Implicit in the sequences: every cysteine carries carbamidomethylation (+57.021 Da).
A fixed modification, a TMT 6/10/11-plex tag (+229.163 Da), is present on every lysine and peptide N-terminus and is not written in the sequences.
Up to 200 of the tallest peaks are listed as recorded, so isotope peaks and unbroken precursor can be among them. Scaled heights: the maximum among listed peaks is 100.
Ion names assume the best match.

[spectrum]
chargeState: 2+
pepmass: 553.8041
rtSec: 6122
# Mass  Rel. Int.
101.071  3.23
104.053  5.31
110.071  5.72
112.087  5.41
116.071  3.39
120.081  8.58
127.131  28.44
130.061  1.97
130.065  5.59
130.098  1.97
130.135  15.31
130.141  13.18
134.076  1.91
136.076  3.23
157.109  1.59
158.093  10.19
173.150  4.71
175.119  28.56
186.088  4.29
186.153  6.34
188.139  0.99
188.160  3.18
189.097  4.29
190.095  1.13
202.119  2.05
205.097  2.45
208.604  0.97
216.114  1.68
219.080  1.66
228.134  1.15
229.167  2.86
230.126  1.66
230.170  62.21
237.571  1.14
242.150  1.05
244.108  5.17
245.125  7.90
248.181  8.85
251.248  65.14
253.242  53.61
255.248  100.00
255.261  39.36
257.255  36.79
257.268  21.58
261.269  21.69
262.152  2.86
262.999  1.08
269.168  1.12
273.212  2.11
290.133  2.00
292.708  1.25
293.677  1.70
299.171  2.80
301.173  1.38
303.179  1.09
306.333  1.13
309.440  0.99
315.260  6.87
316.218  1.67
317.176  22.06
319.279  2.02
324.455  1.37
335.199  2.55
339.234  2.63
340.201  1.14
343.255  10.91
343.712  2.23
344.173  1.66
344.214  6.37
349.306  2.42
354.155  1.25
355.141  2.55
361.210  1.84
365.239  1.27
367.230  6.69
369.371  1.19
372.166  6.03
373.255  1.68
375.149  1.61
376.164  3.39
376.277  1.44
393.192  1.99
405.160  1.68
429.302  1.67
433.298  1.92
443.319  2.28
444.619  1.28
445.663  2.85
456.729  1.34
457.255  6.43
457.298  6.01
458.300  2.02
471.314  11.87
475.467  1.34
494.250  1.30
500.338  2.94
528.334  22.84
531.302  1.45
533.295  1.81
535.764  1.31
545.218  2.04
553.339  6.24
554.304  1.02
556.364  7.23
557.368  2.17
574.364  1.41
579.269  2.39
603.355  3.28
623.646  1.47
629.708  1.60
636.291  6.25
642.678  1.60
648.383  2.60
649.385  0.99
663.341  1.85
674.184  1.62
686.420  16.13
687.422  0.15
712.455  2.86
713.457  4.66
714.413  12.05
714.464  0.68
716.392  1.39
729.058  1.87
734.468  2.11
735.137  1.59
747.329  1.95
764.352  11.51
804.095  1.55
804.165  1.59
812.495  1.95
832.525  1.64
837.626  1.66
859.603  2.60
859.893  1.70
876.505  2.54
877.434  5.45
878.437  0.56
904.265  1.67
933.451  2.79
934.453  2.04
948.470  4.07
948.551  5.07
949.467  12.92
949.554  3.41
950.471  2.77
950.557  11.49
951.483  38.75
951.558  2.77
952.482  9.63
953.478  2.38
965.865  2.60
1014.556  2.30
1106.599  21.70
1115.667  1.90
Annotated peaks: y(1) 175.119 | y(2) 262.152 | y(3) 393.192 | y(4) 579.269 | y(5) 636.291 | y(6) 764.352 | b(1) 343.255 | b(2) 471.314 | b(3) 528.334 | b(4) 714.413 | y(1)-H2O 157.109 | y(1)-NH3 158.093 | y(2)-NH3 245.125 | y(3)-NH3 376.164 | y(6)-NH3 747.329 | a(1) 315.260 | a(2) 443.319 | a(3) 500.338 | a(4) 686.420 | precursor 1106.599 | Imm-Q 101.071 | Imm-M 104.053 | Imm-R-NH3 112.087 | whole tag 230.170 | reporter ion 127.131 | reporter ion 130.135 | reporter ion 130.141 | a(4) iso1 687.422
Interpretation: LQGWMSR, probability 99%
Modified residues: only the fixed ones
Formula: C46[13C]4H80N13[15N]O12S
Calculated monoisotopic mass: 1105.5905 Da
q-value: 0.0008
Observed mass: 1105.594 Da
Stretches of unproven order: none

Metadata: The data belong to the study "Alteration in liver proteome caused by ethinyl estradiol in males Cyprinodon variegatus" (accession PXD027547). The material is from Cyprinodon variegatus. The digestion used trypsin. Analysis was carried out on LTQ Orbitrap Elite.